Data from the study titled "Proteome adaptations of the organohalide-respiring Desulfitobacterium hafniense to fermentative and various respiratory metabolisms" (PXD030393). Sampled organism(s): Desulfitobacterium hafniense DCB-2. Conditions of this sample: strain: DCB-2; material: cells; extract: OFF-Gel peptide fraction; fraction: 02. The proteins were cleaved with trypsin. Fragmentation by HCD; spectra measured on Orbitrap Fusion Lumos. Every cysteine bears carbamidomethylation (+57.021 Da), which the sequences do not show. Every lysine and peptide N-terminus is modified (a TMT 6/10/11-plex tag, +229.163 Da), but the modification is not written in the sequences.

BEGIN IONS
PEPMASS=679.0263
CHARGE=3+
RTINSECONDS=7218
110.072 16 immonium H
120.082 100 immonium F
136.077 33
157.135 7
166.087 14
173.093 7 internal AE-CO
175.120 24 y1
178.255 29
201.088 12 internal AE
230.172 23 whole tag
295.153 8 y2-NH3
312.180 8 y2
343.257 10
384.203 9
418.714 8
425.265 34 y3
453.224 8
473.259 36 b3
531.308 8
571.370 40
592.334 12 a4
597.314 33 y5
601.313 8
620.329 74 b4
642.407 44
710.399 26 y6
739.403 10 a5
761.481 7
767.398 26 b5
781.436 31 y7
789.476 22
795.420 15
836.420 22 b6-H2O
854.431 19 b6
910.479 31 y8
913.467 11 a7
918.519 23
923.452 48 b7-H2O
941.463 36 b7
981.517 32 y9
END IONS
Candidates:
#1 GGEFFSSLAEALGDLHR (0.99)
Formula: C88[13C]4H140N23[15N]O28
Explained intensity: 70%
Bonds covered: 13 of 16
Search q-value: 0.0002
Neutral mass: 2034.057 Da